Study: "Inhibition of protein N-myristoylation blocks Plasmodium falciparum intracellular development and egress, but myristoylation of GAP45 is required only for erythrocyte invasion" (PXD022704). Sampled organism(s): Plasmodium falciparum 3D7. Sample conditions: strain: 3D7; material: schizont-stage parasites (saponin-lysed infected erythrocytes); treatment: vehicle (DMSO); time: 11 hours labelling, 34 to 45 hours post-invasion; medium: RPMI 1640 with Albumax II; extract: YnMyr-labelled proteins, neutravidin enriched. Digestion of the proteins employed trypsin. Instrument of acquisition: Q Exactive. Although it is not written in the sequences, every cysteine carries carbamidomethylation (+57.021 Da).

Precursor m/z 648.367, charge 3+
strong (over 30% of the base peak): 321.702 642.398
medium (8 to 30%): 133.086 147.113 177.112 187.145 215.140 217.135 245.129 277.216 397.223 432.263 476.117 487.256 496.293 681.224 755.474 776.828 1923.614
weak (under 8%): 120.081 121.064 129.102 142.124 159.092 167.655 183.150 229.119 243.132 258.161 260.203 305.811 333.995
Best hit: LTPFLELTSGEIPLWVK
Est. probability: 90%
Molecular formula: C94H147N19O25; Calculated mass: 1942.0816 Da; Bonds covered: 5 of 16; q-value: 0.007; Organism: Plasmodium falciparum; Order taken from the database: L1-T2, P3-E11, P13-L14, W15-V16
Peak assignments:
* 147.11 = y1+ +K
* 432.26 = y3+ +WV
* 642.40 = y5+ +PL
* 321.70 = y5++
* 755.47 = y6+ +I
* 215.14 = b2+ +LT
* 129.10 = y1-H2O+
* 187.15 = a2+
* 217.14 = int PF-CO
* 243.13 = int LE
* 245.13 = int PF
* 397.22 = int PLW
* 487.26 = int PFLE
* 496.29 = int PLWV
* 120.08 = imm F
* 159.09 = imm W